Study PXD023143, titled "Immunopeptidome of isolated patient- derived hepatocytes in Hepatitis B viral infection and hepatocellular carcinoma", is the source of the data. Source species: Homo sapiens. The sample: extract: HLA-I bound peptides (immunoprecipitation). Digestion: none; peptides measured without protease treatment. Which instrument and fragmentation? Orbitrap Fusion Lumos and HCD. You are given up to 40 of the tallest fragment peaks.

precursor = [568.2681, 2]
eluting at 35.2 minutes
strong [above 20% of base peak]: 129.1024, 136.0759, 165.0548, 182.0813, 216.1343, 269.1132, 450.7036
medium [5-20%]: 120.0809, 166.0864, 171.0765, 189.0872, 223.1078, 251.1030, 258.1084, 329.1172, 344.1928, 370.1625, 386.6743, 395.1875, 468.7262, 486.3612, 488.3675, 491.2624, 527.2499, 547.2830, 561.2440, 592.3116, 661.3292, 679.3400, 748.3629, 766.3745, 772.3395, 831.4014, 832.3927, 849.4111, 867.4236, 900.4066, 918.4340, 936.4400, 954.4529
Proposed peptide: SKQFTSSTSY, 0.99
Modified residues: none
Matched intensity: 63%
Protein match: Fibrinogen alpha chain (FGA, P02671)
Residues: 580-589
Species: Homo sapiens
Residues the ladder does not order: S1-K2
Labelled peaks: 182.0813 -> y1 +Y | 269.1132 -> y2 +S | 370.1625 -> y3 +T | 216.1343 -> b2 +SK | 344.1928 -> b3 +Q | 491.2624 -> b4 +F | 592.3116 -> b5 +T | 679.3400 -> b6 +S | 766.3745 -> b7 +S | 867.4236 -> b8 +T | 954.4529 -> b9 +S | 251.1030 -> y2-H2O | 661.3292 -> b6-H2O | 748.3629 -> b7-H2O | 849.4111 -> b8-H2O | 936.4400 -> b9-H2O | 468.7262 -> b9-H2O 2+ | 171.0765 -> internal TS-H2O | 189.0872 -> internal TS | 120.0809 -> Imm-F | 136.0759 -> Imm-Y